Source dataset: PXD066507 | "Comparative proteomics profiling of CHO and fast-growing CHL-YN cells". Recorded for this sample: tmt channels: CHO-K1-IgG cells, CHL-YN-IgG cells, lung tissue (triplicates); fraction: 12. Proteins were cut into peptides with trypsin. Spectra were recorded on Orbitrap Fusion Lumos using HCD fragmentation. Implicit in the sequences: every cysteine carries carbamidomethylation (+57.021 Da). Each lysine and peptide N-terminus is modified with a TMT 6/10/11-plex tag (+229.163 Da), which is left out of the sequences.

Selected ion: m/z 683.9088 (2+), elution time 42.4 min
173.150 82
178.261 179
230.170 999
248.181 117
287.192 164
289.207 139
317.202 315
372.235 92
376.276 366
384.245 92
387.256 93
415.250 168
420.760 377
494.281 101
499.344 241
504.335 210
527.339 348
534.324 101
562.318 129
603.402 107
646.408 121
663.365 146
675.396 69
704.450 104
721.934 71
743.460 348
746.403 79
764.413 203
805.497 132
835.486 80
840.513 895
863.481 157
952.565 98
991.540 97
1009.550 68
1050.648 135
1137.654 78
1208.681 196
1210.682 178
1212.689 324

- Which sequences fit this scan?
  - GQFTTVQK (0.99)

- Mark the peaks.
  230.170 -> tag ion, 376.276 -> y1, 504.335 -> y2, 764.413 -> b5, 415.250 -> b2, 287.192 -> b1, 863.481 -> b6, 663.365 -> b4, 805.497 -> y5, 562.318 -> b3, 603.402 -> y3, 704.450 -> y4, 534.324 -> a3, 952.565 -> y6, 991.540 -> b7, 387.256 -> a2, 835.486 -> a6, 746.403 -> b5-H2O, 675.396 -> precursor-NH3^2

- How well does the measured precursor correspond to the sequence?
  The deviation from the calculated m/z of 683.9084 is +0.6 ppm.